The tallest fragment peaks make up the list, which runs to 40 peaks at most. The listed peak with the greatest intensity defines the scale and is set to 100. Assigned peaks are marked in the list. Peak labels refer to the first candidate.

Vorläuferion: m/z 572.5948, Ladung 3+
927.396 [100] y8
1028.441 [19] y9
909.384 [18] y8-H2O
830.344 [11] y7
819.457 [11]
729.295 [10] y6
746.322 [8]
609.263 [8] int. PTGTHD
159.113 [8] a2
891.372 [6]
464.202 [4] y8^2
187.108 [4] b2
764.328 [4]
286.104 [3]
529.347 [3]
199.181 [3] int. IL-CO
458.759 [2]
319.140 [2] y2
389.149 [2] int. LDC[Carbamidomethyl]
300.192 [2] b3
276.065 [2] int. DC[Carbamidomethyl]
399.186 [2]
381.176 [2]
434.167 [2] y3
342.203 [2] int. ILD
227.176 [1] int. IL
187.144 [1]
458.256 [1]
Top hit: SVILDC[Carbamidomethyl]TPTGTHDHY
Reliability: confident, 99%
Competing matches: n/a
Backbone bonds with an ion: 8 of 14
Protein match: Basal cell adhesion molecule (BCAM, P50895)
Residues: 48-62
Protein's organism: Homo sapiens
Observed mass: 1714.763 Da
Cleavage: one end was not made by the enzyme
Order not fixed by the main ion series: S1-V2, L4-C6, G10-H12, H14-Y15

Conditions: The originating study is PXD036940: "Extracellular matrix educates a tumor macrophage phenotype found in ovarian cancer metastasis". The analysed material came from Homo sapiens. Sample conditions: clinical group: ovarian cancer metastasis; extract: ECM enrichment, urea solubilization, trypsin digest. The protease here was trypsin. The instrument used was Q Exactive.